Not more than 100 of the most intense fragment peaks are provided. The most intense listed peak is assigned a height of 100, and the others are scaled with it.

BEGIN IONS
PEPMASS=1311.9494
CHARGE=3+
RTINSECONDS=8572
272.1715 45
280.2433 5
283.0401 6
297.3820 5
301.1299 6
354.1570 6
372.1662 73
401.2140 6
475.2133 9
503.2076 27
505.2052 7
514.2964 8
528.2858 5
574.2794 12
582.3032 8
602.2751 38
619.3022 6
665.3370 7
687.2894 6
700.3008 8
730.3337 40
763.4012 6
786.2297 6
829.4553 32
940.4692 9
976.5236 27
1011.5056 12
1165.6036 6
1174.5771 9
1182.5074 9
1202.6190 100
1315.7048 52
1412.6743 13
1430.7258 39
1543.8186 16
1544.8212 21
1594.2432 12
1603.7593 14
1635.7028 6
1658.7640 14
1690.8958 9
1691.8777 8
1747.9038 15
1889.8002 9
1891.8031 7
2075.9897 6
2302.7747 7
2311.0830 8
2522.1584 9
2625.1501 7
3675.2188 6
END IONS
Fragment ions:
y2	272.1715
y3	401.2140
y4	514.2964
y7	829.4553
y8	976.5236
y10	1202.6190
y11	1315.7048
y12	1430.7258
y13	1543.8186
y14	1690.8958
y15	1747.9038
y21	2522.1584
b3	372.1662
b4	503.2076
b5	602.2751
b6	730.3337
b8	940.4692
b9	1011.5056
b10	1174.5771
b12	1412.6743
y13-H2O++	763.4012
y27-NH3++	1594.2432
b3-H2O	354.1570
a4	475.2133
a5	574.2794
int(HY)	301.1299
int(PLAYH)	582.3032
y13 isotope	1544.8212
Proposed sequence: AHYMVQPLAYHTPDC(+57.02)NC(+57.02)QGFIDLPEFPFALEPR
Est. probability: 99%
Competing matches: none
Mods: carbamidomethylation on C15 and carbamidomethylation on C17
Calculated mass: 3932.8113 Da
Matched intensity: 80%
Bonds covered: 19 of 32
Stretches of unproven order: A1-Y3, P7-L8, H11-T12, P13-Q18, P24-E25, P27-A29, P32-R33

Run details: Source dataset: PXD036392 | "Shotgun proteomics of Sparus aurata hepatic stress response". Organism of origin: Sparus aurata. Sample details: material: liver; trial: overcrowding; time: 54 days. The protein sample was treated with trypsin for digestion. The instrument was Q Exactive.